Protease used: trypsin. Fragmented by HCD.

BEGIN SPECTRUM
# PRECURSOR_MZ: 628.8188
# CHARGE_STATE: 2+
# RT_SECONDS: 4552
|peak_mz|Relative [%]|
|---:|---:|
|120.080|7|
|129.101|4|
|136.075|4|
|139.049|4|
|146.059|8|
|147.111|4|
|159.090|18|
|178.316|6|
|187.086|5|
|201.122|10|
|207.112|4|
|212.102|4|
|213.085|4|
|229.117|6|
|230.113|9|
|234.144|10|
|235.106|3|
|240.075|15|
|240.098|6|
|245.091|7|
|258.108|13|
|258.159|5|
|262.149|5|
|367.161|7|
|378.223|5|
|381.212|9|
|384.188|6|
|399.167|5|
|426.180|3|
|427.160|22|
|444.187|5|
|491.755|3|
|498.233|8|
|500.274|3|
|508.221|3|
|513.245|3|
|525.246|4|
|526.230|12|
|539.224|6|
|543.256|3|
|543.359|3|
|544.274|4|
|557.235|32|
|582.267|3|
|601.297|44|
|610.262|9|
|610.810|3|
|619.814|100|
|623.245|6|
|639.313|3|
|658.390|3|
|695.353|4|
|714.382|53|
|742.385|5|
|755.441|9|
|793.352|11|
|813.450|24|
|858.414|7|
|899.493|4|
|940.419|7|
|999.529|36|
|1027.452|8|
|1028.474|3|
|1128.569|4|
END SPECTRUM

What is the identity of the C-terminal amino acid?
K = lysine.

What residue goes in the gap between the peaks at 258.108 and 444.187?
The gap amounts to 186.079; the matching residue is tryptophan (W) at residue mass 186.079.

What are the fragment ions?
- y1 +K, 147.111
- y2 +S, 234.144
- y3 +F, 381.212
- y4 +Y, 544.274
- y5 +G, 601.297
- y6 +L, 714.382
- y7 +V, 813.450
- y8 +W, 999.529
- y8 2+, 500.274
- y9 +E, 1128.569
- b2 +QE, 258.108
- b3 +W, 444.187
- b4 +V, 543.256
- y1-H2O, 129.101
- y8-NH3 2+, 491.755
- b2-H2O, 240.098
- b3-H2O, 426.180
- b3-NH3, 427.160
- b4-H2O, 525.246
- b4-NH3, 526.230
- b5-NH3, 639.313
- b6-H2O, 695.353
- b7-H2O, 858.414
- a2, 230.113
- prec-H2O 2+, 619.814
- int. FS-CO, 207.112
- int. FS, 235.106
- immonium F, 120.080
- immonium Y, 136.075
- immonium W, 159.090

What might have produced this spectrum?
QEWVLGYFSK
ID confidence: 99%

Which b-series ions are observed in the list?
b2, b3 and b4.

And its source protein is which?
RHTO0S12e04830g1_1 (RHTO0S_12e04830g, A0A061BEZ4, Rhodotorula toruloides), residues 464 to 473 (shared; other genes: 2).

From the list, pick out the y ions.
y1, y2, y3, y4, y5, y6, y7, y8 and y9.

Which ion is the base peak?
You are looking at prec-H2O 2+ at m/z 619.814, which corresponds to the whole peptide after loss of water.